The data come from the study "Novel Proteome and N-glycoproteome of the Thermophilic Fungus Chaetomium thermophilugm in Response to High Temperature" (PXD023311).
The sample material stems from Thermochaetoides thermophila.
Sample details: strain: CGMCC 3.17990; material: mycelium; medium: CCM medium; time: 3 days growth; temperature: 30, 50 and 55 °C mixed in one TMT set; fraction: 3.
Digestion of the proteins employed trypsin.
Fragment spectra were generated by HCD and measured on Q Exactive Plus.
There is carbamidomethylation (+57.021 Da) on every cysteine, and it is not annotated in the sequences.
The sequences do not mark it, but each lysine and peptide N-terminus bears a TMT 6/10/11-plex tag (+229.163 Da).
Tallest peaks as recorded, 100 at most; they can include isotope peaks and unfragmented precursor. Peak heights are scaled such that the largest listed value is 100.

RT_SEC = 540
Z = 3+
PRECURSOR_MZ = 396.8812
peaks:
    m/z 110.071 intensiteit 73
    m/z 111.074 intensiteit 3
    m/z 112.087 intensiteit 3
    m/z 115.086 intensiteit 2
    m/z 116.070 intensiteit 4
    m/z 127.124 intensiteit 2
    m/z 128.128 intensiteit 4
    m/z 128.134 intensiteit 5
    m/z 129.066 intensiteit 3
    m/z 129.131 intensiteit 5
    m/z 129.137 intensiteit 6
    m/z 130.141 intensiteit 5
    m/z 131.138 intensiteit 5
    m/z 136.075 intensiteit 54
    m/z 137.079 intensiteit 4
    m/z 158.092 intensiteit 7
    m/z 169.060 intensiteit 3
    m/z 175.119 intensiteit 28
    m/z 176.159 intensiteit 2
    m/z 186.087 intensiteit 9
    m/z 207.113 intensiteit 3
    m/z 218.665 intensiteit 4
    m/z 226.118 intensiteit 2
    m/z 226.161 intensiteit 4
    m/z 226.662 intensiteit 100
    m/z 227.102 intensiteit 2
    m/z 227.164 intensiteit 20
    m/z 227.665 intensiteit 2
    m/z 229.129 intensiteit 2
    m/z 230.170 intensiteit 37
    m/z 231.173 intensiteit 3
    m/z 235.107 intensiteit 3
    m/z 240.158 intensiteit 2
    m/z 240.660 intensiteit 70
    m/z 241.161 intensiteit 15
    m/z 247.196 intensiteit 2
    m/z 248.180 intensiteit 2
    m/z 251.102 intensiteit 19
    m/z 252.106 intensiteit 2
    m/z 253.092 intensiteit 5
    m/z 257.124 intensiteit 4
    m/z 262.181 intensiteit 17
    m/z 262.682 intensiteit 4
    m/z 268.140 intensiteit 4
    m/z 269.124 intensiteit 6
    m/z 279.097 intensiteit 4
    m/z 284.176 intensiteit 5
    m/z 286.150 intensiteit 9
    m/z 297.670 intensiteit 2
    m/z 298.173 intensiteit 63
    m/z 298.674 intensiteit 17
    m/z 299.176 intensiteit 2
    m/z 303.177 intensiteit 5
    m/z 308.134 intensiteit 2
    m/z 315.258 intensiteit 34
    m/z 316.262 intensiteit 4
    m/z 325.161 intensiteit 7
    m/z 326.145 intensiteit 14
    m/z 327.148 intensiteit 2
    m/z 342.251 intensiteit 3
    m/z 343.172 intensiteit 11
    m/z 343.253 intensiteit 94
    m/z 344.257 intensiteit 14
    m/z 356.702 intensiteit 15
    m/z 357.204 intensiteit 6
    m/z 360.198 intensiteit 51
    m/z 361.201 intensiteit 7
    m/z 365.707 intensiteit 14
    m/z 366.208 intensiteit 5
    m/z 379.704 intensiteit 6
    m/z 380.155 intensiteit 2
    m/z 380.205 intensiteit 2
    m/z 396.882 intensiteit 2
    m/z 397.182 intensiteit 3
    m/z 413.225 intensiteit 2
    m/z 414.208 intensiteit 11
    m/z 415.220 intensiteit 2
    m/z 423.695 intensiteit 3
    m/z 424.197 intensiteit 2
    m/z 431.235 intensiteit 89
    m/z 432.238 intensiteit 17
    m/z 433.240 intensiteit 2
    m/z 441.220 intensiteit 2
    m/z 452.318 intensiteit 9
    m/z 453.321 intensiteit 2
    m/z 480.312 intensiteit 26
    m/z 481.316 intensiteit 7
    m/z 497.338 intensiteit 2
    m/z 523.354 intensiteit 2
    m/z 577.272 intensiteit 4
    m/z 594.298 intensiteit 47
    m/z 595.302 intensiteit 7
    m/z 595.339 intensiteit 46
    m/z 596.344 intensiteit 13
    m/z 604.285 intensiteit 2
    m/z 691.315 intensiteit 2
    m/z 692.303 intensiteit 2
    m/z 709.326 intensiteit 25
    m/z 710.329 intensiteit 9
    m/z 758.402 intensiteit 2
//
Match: LHDYAGQR, probability 99%
Mods: only the fixed ones; Theoretical neutral mass: 1187.6250 Da; Explained intensity: 79%; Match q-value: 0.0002; Source protein: GPI anchored serine-threonine rich protein (CTHT_0046300, G0S9L3); Species: Chaetomium thermophilum; Order not fixed by the main ion series: none
Interpreted peaks: 110.07 is imm. H, 111.07 is imm. H 13C, 112.09 is imm. R-NH3, 127.12 is reporter, 128.13 is reporter, 128.13 is reporter, 129.07 is internal-AG, 129.13 is reporter, 129.14 is reporter, 130.14 is reporter, 131.14 is reporter, 136.08 is imm. Y, 137.08 is imm. Y 13C, 158.09 is y1-NH3, 175.12 is y1, 186.09 is internal-GQ, 207.11 is internal-YA-CO, 230.17 is intact tag, 231.17 is intact tag 13C, 235.11 is internal-YA, 240.66 is b2^2, 241.16 is b2^2 13C, 251.10 is internal-DY-CO, 252.11 is internal-DY-CO 13C, 253.09 is internal-HD, 257.12 is internal-AGQ, 279.10 is internal-DY, 286.15 is y2-NH3, 298.17 is b3^2, 298.67 is b3^2 13C, 299.18 is b3^2 13C2, 303.18 is y2, 315.26 is a1, 316.26 is a1 13C, 343.17 is y3-NH3, 343.25 is b1, 344.26 is b1 13C, 360.20 is y3, 361.20 is y3 13C, 379.70 is b4^2, 380.21 is b4^2 13C, 396.88 is prec^3, 413.23 is y4-H2O, 414.21 is y4-NH3, 415.22 is b5^2, 423.70 is y7^2, 424.20 is y7^2 13C, 431.24 is y4, 432.24 is y4 13C, 433.24 is y4 13C2, 452.32 is a2, 453.32 is a2 13C, 480.31 is b2, 481.32 is b2 13C, 577.27 is y5-NH3, 594.30 is y5, 595.30 is y5 13C, 595.34 is b3, 596.34 is b3 13C, 691.32 is y6-H2O, 692.30 is y6-NH3, 709.33 is y6, 710.33 is y6 13C, 758.40 is b4